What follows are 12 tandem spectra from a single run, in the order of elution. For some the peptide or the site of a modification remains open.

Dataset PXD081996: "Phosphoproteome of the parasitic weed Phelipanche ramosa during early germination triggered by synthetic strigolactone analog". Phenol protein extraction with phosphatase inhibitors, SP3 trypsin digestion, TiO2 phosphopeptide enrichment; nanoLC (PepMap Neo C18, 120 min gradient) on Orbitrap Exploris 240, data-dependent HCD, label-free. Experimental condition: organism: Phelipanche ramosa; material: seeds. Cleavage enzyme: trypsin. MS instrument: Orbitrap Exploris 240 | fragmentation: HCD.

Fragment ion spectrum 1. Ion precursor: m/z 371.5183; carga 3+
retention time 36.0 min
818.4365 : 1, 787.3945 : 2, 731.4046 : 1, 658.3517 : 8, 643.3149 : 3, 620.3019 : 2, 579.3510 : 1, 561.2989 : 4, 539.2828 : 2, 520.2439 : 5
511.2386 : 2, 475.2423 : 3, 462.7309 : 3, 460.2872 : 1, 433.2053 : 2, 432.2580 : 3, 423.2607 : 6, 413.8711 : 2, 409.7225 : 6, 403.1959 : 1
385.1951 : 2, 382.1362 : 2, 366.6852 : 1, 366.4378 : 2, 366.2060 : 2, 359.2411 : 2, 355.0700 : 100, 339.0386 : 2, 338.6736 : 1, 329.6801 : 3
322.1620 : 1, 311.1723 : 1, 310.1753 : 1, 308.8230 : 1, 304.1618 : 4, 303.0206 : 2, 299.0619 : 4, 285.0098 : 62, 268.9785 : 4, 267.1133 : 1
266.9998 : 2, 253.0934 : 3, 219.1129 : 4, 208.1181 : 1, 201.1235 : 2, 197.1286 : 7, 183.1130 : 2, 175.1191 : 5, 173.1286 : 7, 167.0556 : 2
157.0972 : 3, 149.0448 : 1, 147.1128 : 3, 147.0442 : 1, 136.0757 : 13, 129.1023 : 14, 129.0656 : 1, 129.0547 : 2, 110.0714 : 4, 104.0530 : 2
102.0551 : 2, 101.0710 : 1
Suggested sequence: no reliable match

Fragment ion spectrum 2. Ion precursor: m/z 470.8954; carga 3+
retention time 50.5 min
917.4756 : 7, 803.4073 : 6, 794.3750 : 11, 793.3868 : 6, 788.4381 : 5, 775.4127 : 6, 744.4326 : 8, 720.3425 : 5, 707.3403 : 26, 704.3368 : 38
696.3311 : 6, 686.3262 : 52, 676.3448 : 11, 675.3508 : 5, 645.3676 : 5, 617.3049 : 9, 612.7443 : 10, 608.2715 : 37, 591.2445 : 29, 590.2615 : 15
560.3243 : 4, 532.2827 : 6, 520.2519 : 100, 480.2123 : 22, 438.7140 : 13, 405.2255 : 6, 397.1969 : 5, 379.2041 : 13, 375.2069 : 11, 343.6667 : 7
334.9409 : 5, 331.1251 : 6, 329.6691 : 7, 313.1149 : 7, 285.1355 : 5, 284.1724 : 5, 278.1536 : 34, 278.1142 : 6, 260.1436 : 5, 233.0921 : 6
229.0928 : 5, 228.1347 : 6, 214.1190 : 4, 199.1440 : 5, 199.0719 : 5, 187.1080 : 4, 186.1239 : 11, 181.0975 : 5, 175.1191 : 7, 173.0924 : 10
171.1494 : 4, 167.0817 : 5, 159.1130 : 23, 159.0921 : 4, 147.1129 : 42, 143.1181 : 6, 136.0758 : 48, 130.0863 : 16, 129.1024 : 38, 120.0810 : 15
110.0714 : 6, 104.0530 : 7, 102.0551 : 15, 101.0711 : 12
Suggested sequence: R(+14.02)FSDPSVQSDMK (confidence 0.65); alternatively RFSD(+14.02)PSVQSDMK (confidence 0.20)
Peak identities for the leading candidate: y1 147.1129, y2 278.1536, y4 480.2123, y5 608.2715, y6 707.3403, y7 794.3750, b3 405.2255, b4 520.2519, b5 617.3049, b6 704.3368, b7 803.4073, y1-H2O 129.1024, y1-NH3 130.0863, y2-H2O 260.1436, y5-H2O 590.2615, y5-NH3 591.2445, b6-H2O 686.3262, b6-H2O++ 343.6667, a6 676.3448, a7 775.4127, int. SV-CO 159.1130, int. SV 187.1080, int. VQ 228.1347, int. QSD-H2O 313.1149, int. QSD 331.1251, imm. Q 101.0711, imm. M 104.0530, imm. F 120.0810

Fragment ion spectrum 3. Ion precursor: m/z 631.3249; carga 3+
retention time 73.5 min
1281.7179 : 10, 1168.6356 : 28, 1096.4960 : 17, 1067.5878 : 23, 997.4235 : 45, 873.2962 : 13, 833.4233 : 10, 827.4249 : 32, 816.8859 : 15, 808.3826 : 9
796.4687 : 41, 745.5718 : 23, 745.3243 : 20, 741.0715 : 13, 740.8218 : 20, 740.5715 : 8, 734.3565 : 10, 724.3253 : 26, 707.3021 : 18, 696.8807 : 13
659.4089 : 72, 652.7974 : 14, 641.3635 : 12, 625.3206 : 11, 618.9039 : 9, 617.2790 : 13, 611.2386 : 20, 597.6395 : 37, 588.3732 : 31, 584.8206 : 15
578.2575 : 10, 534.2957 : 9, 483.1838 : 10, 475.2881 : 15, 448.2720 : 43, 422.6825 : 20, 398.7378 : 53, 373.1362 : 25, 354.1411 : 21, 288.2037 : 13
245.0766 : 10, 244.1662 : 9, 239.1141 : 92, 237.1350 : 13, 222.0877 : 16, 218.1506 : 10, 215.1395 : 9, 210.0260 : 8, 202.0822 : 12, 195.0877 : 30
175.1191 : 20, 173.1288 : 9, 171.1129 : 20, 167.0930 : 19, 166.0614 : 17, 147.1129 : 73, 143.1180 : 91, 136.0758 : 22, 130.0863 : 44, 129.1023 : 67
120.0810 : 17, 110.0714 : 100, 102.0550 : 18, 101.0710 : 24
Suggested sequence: SHDEELIGDVHALSAGLK selected as M+1 (confidence 0.90)
Peak identities: y1 147.1129, y5 475.2881, y6 588.3732, y7 659.4089, y8 796.4687, y8++ 398.7378, y9++ 448.2720, y11 1067.5878, y11++ 534.2957, y1-H2O 129.1023, y1-NH3 130.0863, prec-NH3+++ 625.3206, imm. E 102.0550, imm. H 110.0714

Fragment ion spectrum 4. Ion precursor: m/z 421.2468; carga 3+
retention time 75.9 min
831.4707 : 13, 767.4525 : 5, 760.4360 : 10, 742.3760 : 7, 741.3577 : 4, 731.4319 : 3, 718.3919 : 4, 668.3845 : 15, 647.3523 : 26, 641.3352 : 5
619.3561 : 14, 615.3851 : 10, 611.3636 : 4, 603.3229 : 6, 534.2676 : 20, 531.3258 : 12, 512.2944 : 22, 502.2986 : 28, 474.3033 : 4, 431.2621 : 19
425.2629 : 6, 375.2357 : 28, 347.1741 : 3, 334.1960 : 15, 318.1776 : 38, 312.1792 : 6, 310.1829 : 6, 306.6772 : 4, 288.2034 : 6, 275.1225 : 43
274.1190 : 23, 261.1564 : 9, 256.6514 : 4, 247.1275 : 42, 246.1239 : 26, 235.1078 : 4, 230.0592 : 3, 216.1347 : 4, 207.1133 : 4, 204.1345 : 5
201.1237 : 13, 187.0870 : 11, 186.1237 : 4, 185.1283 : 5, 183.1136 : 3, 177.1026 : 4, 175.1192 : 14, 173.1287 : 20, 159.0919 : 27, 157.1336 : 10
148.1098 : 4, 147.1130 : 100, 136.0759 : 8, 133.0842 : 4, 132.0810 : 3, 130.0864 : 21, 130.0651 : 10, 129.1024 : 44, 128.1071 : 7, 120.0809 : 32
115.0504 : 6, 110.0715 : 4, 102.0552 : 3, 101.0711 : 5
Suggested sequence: FRE(+14.02)TVLALGGGK (confidence 0.35); alternatively FR(+14.02)ETVLALGGGK (confidence 0.25)
Peak identities for the leading candidate: y1 147.1130, y2 204.1345, y3 261.1564, y4 318.1776, y5 431.2621, y5++ 216.1347, y6 502.2986, y7 615.3851, b5 647.3523, b6 760.4360, b7 831.4707, y1-H2O 129.1024, y1-NH3 130.0864, y2-H2O 186.1237, a5 619.3561, imm. F 120.0809

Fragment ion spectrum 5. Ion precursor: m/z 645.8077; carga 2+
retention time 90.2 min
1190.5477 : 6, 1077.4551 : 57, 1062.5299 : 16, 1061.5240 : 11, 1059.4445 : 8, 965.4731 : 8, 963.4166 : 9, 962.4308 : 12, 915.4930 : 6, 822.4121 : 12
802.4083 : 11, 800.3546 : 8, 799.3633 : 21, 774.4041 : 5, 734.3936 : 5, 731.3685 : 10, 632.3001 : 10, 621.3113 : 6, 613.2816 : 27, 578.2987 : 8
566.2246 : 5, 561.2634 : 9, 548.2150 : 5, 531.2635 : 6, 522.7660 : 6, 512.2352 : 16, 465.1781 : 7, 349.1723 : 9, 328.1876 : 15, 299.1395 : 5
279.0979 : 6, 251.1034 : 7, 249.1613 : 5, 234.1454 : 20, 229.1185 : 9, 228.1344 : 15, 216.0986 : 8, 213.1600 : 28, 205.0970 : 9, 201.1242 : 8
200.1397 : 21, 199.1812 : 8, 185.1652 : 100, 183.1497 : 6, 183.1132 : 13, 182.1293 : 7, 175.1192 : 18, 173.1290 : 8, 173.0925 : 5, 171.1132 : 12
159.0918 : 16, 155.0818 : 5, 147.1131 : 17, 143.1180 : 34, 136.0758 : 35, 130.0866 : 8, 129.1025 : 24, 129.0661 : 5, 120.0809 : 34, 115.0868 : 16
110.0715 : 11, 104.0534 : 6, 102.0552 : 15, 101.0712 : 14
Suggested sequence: VIDYWTYDSK selected as M+1 (confidence 0.99)
Peak identities: y1 147.1131, y2 234.1454, y3 349.1723, y4 512.2352, y5 613.2816, y6 799.3633, y7 962.4308, y8 1077.4551, y9 1190.5477, b2 213.1600, b3 328.1876, y1-H2O 129.1025, y1-NH3 130.0866, y8-H2O 1059.4445, a2 185.1652, int. ID-CO 201.1242, int. ID 229.1185, int. DY-CO 251.1034, int. DY 279.0979, int. DYW 465.1781, int. DYWT 566.2246, imm. Y 136.0758, imm. W 159.0918

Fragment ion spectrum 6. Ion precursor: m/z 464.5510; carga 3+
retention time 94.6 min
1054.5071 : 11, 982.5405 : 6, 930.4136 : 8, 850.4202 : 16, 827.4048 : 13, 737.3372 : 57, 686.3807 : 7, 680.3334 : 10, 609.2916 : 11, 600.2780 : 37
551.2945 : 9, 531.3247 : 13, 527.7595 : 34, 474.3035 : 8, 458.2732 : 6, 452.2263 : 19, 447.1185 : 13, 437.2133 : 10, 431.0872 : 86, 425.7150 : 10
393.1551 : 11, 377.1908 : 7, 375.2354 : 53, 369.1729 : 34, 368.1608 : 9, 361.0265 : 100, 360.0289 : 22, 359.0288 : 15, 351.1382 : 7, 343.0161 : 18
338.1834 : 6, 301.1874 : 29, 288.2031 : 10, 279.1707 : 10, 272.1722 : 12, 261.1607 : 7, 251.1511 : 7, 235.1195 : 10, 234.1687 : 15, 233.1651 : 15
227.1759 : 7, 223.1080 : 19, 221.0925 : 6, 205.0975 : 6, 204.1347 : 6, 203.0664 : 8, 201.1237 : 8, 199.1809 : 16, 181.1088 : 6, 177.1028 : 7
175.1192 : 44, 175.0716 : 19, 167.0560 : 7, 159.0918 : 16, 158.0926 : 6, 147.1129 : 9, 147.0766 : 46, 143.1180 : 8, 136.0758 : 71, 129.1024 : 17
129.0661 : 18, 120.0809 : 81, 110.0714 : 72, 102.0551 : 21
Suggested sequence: no confident match

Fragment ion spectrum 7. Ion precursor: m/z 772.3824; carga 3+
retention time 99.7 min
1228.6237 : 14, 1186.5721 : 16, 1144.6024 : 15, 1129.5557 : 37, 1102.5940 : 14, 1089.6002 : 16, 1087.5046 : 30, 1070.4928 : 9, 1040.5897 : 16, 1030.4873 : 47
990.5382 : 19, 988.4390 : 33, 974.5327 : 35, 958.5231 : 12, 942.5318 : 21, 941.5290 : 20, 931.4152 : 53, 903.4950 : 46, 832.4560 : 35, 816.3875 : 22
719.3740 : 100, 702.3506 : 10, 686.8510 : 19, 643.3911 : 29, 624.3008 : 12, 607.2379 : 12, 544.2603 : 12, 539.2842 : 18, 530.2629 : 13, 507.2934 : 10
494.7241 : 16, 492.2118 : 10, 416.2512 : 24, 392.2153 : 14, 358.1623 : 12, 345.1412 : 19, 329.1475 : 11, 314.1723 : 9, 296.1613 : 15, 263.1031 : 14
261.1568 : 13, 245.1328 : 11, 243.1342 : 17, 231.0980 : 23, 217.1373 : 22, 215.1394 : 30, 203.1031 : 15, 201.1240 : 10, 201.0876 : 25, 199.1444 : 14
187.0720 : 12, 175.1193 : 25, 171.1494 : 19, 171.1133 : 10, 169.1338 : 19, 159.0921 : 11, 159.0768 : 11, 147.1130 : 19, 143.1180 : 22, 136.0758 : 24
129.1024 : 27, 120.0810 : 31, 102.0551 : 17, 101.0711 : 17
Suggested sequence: LMQN(+0.98)EKNEVVVVDNYFTGSK (confidence 0.50); alternatively LMQNEKN(+0.98)EVVVVDNYFTGSK (confidence 0.35); alternatively LMQ(+0.98)NEKNEVVVVDNYFTGSK (confidence 0.10)
Peak identities for the leading candidate: y1 147.1130, y4 392.2153, y5 539.2842, y6 702.3506, y7 816.3875, y8 931.4152, y9 1030.4873, y10 1129.5557, y11 1228.6237, b2 245.1328, b8 988.4390, b8++ 494.7241, b9 1087.5046, b9++ 544.2603, b10 1186.5721, y1-H2O 129.1024, b9-NH3 1070.4928, a2 217.1373, int. VVD 314.1723, int. VDN 329.1475, int. VDNY 492.2118, imm. Q 101.0711, imm. E 102.0551, imm. F 120.0810, imm. Y 136.0758

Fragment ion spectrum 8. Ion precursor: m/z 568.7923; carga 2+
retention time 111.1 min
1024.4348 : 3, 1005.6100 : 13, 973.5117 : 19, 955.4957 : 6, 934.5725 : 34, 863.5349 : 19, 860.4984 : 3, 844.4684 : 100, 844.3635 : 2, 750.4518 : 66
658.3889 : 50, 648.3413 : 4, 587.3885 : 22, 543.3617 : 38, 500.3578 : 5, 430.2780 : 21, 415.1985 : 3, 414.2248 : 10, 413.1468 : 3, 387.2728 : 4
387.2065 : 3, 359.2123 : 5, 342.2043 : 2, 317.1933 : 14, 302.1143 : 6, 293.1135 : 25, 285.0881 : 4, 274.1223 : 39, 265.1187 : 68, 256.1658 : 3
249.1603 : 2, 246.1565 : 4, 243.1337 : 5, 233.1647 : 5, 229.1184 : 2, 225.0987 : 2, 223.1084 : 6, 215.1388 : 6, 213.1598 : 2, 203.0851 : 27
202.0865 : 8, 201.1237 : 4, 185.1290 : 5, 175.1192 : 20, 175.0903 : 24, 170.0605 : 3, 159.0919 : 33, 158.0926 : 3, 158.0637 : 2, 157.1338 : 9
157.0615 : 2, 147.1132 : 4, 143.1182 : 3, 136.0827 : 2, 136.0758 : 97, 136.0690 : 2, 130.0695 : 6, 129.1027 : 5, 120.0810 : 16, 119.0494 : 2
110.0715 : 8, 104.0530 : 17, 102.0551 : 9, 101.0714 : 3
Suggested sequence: no confident match

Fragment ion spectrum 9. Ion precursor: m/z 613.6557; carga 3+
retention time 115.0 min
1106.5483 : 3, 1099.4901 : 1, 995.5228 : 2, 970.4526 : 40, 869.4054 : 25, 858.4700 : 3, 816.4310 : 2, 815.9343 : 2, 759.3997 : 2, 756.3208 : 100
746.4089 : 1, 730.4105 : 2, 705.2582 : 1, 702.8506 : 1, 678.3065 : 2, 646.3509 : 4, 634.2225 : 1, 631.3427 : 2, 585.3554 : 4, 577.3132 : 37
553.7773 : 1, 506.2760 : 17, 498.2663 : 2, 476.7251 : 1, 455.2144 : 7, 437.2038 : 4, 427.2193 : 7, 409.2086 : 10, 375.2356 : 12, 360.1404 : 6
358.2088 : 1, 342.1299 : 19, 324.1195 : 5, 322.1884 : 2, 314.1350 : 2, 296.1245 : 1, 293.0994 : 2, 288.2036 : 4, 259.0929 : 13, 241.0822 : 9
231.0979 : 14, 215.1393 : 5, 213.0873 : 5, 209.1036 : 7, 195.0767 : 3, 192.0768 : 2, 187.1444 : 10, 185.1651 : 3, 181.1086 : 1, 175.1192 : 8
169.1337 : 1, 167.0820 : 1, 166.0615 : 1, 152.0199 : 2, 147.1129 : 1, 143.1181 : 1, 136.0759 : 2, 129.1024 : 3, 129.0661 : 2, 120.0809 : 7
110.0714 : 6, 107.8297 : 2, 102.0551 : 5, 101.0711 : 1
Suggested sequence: no reliable match

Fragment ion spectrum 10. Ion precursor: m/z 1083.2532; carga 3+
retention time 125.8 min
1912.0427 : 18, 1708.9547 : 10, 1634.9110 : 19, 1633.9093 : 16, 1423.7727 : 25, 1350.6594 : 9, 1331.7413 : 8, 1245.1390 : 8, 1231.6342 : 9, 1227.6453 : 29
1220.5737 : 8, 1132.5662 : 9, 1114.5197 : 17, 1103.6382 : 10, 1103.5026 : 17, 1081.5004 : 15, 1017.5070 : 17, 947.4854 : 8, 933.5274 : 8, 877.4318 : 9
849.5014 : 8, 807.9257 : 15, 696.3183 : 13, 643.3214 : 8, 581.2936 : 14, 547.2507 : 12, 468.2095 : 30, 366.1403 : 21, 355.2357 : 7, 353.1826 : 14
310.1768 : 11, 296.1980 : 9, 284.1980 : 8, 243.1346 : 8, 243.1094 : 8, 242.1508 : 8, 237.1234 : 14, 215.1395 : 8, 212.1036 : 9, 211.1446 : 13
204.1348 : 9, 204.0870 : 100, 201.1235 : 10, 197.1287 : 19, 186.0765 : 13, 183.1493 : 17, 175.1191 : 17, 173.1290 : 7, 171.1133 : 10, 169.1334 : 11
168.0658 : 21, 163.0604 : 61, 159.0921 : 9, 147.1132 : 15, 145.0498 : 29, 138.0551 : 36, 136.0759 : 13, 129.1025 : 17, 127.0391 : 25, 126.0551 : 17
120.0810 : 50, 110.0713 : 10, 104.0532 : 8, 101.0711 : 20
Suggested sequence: no reliable match

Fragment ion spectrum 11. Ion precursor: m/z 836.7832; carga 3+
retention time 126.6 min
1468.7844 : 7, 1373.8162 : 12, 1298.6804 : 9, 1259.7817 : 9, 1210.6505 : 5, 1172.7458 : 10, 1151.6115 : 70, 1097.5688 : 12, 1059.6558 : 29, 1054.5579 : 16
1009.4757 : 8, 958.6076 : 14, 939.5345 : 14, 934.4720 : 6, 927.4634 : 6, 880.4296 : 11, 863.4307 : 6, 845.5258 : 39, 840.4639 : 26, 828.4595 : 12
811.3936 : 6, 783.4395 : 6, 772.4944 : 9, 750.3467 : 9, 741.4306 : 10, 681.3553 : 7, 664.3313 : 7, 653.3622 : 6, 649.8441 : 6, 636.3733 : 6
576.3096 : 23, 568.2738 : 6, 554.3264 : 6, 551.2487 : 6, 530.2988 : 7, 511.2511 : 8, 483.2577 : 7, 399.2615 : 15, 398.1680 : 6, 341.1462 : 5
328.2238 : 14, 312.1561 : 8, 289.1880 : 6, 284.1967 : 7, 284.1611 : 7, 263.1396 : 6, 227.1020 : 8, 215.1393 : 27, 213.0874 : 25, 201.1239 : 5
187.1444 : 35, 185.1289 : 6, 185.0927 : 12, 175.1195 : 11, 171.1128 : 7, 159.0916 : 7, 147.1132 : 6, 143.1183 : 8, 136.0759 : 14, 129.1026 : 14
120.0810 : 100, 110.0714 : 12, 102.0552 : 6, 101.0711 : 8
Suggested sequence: no reliable match

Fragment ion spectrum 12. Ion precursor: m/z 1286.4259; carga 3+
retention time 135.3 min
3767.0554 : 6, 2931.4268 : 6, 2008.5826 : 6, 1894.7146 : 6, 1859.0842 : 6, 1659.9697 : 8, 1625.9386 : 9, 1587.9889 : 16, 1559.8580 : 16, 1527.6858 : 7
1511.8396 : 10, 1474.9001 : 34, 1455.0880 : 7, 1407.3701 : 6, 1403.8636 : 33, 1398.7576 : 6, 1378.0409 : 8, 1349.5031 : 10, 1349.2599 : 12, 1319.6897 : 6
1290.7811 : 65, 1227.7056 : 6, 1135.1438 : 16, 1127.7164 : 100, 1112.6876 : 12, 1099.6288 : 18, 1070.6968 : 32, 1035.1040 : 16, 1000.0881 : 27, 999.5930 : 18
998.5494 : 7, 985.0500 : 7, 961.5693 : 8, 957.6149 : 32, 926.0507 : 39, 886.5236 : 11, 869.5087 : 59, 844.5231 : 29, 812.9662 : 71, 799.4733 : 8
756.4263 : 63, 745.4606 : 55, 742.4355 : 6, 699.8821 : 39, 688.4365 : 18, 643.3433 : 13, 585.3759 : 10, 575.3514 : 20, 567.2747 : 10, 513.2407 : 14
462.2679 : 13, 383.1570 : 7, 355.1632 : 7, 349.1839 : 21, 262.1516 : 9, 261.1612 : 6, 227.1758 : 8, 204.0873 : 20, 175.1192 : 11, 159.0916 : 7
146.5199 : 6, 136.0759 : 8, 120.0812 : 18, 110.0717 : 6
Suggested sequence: ANAQQPKLFVGMILILIFAEALALYGLIVGIILSSR selected as M+1 (confidence 0.90)
Peak identities: y1 175.1192, y2 262.1516, y3 349.1839, y4 462.2679, y5 575.3514, y6 688.4365, y7 745.4606, y8 844.5231, y9 957.6149, y10 1070.6968, y11 1127.7164, y12 1290.7811, y13 1403.8636, y14 1474.9001, y15 1587.9889, b5 513.2407, b9 998.5494, b12++ 643.3433, b13 1398.7576, b13++ 699.8821, b14 1511.8396, b14++ 756.4263, b15++ 812.9662, b16++ 869.5087, b17++ 926.0507, b18++ 999.5930, b19++ 1035.1040, b20++ 1099.6288, b21++ 1135.1438, int. IL 227.1758, int. LF 261.1612, int. PKLFV 585.3759, imm. F 120.0812, imm. Y 136.0759, b18++ isotope 1000.0881